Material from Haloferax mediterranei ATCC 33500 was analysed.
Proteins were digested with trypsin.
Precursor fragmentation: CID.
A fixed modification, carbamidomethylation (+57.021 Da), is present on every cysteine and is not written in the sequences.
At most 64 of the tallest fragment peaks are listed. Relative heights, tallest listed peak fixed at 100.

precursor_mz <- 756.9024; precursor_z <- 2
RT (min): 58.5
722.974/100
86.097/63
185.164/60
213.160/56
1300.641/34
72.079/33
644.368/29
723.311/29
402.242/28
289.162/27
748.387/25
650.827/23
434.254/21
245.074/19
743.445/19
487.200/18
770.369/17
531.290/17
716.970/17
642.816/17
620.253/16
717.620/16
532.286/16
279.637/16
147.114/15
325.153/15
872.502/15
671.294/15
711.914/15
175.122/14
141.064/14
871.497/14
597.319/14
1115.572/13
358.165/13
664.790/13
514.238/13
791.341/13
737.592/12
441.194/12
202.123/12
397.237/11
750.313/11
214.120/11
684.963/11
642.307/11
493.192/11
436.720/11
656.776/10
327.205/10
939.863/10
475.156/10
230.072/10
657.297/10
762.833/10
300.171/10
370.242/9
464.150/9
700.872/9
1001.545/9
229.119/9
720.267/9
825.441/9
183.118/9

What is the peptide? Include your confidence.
{"IVGGADEQVLELNR": "near certain, 99%"}

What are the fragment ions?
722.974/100 ?
86.097/63 L/I immonium
185.164/60 a2
213.160/56 b2
1300.641/34 y12
72.079/33 V immonium
644.368/29 y5
723.311/29 ?
402.242/28 y3
289.162/27 y2
748.387/25 p-NH3++
650.827/23 y12++
434.254/21 ?
245.074/19 ?
743.445/19 y6
487.200/18 ?
770.369/17 b8
531.290/17 y4
716.970/17 ?
642.816/17 ?
620.253/16 ?
717.620/16 ?
532.286/16 ?
279.637/16 ?
147.114/15 ?
325.153/15 ?
872.502/15 y7 13C
671.294/15 ?
711.914/15 ?
175.122/14 ?
141.064/14 ?
871.497/14 y7
597.319/14 ?
1115.572/13 y9
358.165/13 ?
664.790/13 ?
514.238/13 ?
791.341/13 ?
737.592/12 ?
441.194/12 ?
202.123/12 ?
397.237/11 ?
750.313/11 ?
214.120/11 int(VGG)
684.963/11 ?
642.307/11 b7
493.192/11 ?
436.720/11 ?
656.776/10 ?
327.205/10 b4
939.863/10 ?
475.156/10 ?
230.072/10 ?
657.297/10 ?
762.833/10 ?
300.171/10 ?
370.242/9 ?
464.150/9 ?
700.872/9 ?
1001.545/9 ?
229.119/9 ?
720.267/9 ?
825.441/9 ?
183.118/9 ?

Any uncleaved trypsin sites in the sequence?
Zero missed sites.

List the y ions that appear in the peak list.
y2, y3, y4, y5, y6, y7, y9 and y12.

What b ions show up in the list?
b2, b4, b7 and b8.

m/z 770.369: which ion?
m/z 770.369 is assigned as b8, that is, the first 8 residues (IVGGADEQ), charge 1+.